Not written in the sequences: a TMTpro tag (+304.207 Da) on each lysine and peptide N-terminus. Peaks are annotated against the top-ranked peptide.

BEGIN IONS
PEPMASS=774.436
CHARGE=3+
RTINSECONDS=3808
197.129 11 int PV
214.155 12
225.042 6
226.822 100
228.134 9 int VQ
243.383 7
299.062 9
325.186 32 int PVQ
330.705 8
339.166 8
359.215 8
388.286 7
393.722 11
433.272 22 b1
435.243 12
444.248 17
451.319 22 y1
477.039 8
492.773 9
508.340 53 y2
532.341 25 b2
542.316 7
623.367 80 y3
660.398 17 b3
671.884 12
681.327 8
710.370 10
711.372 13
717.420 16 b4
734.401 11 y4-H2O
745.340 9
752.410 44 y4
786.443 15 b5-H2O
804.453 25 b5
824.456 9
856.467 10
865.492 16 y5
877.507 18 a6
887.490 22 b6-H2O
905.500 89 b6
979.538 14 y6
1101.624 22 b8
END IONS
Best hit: QVQGSTPVQLNLEN[Deamidated]GK
P(correct): 0.99
PTMs: deamidation on N14
Elemental formula: C88[13C]14H171N23[15N]4O33
Calculated mass: 2320.2884 Da
Bond coverage: 13 of 15
Observed mass: 2320.286 Da
Residues the ladder does not order: P7-V8, Q9-L10

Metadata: Protein cleavage by trypsin. Instrument of acquisition: Orbitrap Fusion Lumos.